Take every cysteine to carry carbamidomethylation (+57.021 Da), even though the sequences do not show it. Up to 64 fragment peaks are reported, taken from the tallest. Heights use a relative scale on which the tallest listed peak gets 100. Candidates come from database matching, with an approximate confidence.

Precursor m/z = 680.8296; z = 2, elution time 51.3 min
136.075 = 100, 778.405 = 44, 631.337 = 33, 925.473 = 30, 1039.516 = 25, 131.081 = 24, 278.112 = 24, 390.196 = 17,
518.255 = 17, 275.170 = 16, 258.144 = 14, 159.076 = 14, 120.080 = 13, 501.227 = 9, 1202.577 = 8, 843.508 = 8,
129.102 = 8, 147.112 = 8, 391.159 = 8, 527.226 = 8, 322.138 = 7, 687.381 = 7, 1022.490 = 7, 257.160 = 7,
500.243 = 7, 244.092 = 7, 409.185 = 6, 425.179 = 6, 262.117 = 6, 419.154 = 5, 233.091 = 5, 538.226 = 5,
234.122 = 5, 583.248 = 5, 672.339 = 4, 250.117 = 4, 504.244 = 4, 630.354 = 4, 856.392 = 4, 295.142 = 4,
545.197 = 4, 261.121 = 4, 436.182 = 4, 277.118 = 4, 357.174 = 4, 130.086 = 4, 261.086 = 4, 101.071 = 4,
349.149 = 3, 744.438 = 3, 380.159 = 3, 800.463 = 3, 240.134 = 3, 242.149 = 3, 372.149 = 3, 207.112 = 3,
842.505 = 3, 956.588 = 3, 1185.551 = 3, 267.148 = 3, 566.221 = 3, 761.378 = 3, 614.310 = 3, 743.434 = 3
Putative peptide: SAYNFFLQDQK
Confidence: 99%
Alternatives: -
PTMs: none; Molecular formula: C63H89N15O19; Precursor mass error: -0.9 ppm; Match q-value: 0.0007; Precursor neutral mass: 1359.645 Da
Assigned peaks:
136.075 = 100 = immonium Y, 778.405 = 44 = y6, 631.337 = 33 = y5, 925.473 = 30 = y7, 1039.516 = 25 = y8, 131.081 = 24 = a2, 278.112 = 24 = int. YN, 390.196 = 17 = y3,
518.255 = 17 = y4, 275.170 = 16 = y2, 258.144 = 14 = y2-NH3, 159.076 = 14 = b2, 120.080 = 13 = immonium F, 501.227 = 9 = y4-NH3, 1202.577 = 8 = y9, 843.508 = 8 = ?,
129.102 = 8 = y1-H2O, 147.112 = 8 = y1, 391.159 = 8 = ?, 527.226 = 8 = ?, 322.138 = 7 = b3, 687.381 = 7 = ?, 1022.490 = 7 = y8-NH3, 257.160 = 7 = y2-H2O,
500.243 = 7 = y4-H2O, 244.092 = 7 = int. QD, 409.185 = 6 = int. NFF, 425.179 = 6 = int. YNF, 262.117 = 6 = int. NF, 419.154 = 5 = b4-NH3, 233.091 = 5 = ?, 538.226 = 5 = ?,
234.122 = 5 = int. NF-CO, 583.248 = 5 = b5, 672.339 = 4 = ?, 250.117 = 4 = int. YN-CO, 504.244 = 4 = int. FLQD, 630.354 = 4 = ?, 856.392 = 4 = ?, 295.142 = 4 = int. FF,
545.197 = 4 = ?, 261.121 = 4 = ?, 436.182 = 4 = b4, 277.118 = 4 = ?, 357.174 = 4 = int. LQD, 130.086 = 4 = y1-NH3, 261.086 = 4 = ?, 101.071 = 4 = immonium Q,
349.149 = 3 = int. AYN, 744.438 = 3 = ?, 380.159 = 3 = ?, 800.463 = 3 = ?, 240.134 = 3 = ?, 242.149 = 3 = int. LQ, 372.149 = 3 = int. QDQ, 207.112 = 3 = ?,
842.505 = 3 = ?, 956.588 = 3 = ?, 1185.551 = 3 = y9-NH3, 267.148 = 3 = int. FF-CO, 566.221 = 3 = b5-NH3, 761.378 = 3 = y6-NH3, 614.310 = 3 = y5-NH3, 743.434 = 3 = ?

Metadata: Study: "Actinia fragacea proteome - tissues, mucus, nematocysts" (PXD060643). Species of origin: Actinia fragacea. Conditions of this sample: extract: SDT buffer protein extract, trypsin digest. Digestion of the proteins employed trypsin. These are HCD spectra acquired on Q Exactive HF.